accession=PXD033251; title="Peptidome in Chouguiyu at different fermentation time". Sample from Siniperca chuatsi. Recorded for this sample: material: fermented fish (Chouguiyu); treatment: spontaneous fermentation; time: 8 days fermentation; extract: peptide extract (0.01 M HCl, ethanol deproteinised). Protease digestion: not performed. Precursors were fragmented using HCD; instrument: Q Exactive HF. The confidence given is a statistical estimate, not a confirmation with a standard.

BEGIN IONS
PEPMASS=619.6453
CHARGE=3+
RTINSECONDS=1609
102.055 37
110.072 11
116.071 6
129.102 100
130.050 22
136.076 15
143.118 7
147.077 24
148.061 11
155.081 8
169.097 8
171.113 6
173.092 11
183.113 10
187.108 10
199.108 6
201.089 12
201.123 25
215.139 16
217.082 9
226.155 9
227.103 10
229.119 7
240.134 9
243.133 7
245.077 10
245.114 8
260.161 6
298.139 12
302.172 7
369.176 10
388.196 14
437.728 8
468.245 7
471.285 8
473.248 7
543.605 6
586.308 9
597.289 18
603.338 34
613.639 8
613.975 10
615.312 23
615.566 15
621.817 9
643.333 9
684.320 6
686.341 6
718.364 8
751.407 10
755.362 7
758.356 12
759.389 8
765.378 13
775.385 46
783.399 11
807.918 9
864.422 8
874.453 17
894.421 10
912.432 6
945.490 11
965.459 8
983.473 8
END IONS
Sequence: EVKEEPAEAVGDWRKN
Probability correct: 0.99
Mods: none; Chemical formula: C80H125N23O28; Mass error: +4.1 ppm; Backbone bonds with an ion: 8 of 15; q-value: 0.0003
Fragment assignments:
102.06 → a(1)
143.12 → internal AV-CO
169.10 → internal PA
171.11 → internal AV
173.09 → internal AE-CO
199.11 → internal EP-CO
201.09 → internal AE
201.12 → a(2)
227.10 → internal EP
229.12 → b(2)
298.14 → internal EPA
302.17 → y(4)++
369.18 → internal PAEA
388.20 → y(6)++
437.73 → y(7)++
468.25 → b(4)-H2O
471.29 → internal WRK
473.25 → y(8)++
543.61 → y(14)+++
586.31 → y(4)-NH3
597.29 → b(5)-H2O
603.34 → y(4)
613.64 → precursor-H2O+++
613.98 → precursor-H2O+++ isotope
621.82 → y(11)++
686.34 → y(12)++
718.36 → y(5)
758.36 → y(6)-NH3
765.38 → b(7)-H2O
775.39 → y(6)
874.45 → y(7)
894.42 → b(8)-H2O
912.43 → b(8)
945.49 → y(8)
965.46 → b(9)-H2O
983.47 → b(9)